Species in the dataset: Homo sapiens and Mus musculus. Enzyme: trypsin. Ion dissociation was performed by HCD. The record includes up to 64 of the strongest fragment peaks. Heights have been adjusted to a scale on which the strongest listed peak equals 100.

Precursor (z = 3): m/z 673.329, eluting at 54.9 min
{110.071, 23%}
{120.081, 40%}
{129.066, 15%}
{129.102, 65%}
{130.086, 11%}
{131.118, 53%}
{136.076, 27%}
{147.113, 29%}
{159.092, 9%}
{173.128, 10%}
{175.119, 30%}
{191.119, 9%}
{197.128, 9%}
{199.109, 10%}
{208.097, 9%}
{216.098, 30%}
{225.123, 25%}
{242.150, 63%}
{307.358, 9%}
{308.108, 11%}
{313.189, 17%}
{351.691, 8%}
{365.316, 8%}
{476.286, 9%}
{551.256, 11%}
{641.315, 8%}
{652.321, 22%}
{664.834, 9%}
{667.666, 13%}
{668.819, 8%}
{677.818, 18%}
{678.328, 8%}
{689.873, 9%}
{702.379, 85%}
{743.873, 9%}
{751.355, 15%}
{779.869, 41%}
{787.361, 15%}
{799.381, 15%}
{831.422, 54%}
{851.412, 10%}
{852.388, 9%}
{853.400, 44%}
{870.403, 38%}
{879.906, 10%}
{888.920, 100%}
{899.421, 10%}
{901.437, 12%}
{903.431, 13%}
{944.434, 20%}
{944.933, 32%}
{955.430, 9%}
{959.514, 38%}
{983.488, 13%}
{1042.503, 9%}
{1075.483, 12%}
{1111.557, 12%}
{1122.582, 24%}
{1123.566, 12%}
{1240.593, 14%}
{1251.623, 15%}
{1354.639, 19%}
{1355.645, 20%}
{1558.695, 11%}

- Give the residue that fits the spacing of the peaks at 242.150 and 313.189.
  The observed gap, 71.039, agrees with the residue mass of alanine (A), 71.037.

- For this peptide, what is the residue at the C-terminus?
  The residue is arginine (R).

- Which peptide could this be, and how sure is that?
  LQAFGFCEYKEPESTLR
Probability: 99%

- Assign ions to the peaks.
  y1: 175.12
y4: 476.29
y6: 702.38
y6^2: 351.69
y7: 831.42
y8: 959.51
y9: 1122.58
y10: 1251.62
y11: 1354.64
y11^2: 677.82
y12^2: 751.36
y13: 1558.70
y13^2: 779.87
y14^2: 853.40
y15^2: 888.92
b2: 242.15
b3: 313.19
y11-18^2: 668.82
y15-18^2: 879.91
y16-17^2: 944.43
b2-17: 225.12
int(GFC): 308.11
F immonium: 120.08
Y immonium: 136.08
y16-17^2 iso1: 944.93
y11 iso1: 1355.65

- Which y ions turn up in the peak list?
  y1, y4, y6, y7, y8, y9, y10, y11, y12, y13, y14 and y15.

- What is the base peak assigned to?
  The peak at m/z 888.920 is y15^2: the last 15 residues (AFGFCEYKEPESTLR), charge 2+.